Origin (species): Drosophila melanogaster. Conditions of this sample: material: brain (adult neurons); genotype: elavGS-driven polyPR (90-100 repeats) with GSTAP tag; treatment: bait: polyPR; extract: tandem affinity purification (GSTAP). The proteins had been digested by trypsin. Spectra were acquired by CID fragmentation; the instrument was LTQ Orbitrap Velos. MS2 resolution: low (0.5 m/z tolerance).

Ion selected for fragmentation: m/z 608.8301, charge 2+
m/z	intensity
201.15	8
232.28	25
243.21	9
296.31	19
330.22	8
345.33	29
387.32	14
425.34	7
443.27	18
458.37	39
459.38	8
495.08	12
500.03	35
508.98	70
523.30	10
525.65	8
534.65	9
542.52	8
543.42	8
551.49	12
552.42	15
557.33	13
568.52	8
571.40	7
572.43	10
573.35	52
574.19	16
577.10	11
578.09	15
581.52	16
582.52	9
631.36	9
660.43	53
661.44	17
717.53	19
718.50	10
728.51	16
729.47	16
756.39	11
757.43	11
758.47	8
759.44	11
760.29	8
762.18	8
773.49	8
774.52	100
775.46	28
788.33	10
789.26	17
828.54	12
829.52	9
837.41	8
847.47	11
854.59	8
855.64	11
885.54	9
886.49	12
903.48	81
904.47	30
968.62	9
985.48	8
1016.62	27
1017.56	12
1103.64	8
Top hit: unknown